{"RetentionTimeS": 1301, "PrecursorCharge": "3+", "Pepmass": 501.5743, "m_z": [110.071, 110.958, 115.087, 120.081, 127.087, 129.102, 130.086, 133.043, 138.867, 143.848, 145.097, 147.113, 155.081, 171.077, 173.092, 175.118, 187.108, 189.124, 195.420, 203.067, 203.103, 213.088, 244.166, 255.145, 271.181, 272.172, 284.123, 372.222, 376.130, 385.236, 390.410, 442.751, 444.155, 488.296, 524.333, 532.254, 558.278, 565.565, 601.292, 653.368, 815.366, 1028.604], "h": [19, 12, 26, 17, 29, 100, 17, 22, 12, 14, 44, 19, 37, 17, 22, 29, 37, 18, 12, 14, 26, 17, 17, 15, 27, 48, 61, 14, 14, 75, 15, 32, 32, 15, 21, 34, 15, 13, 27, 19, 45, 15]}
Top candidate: ATESDDDVELRPR
Conf.: near certain
Modifications: none
Chemical formula: C60H99N19O26
Monoisotopic mass: 1501.7009 Da
Error: +0.1 ppm
Matched intensity: 42%
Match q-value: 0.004
Source protein: Eukaryotic translation initiation factor 2-alpha kinase 3 (Eif2ak3, Q9Z1Z1)
Order taken from the database: A1-T2, S4-D6, V8-E9, L10-R11
Identified fragments:
145.097 → a2
155.081 → b2-18
173.092 → b2
175.118 → y1
203.067 → SD internal
255.145 → y2-17
271.181 → y4(2+)
272.172 → y2
284.123 → b3-18
385.236 → y6(2+)
442.751 → y7(2+)
524.333 → y4-17
601.292 → y10(2+)
653.368 → y5-17

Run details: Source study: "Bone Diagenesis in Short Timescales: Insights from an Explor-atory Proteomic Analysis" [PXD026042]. Sample from Rattus rattus. Sample conditions: material: limb bone; extract: acid-insoluble guanidine hydrochloride extract. Proteolytic enzyme: trypsin. The instrument was Q Exactive HF.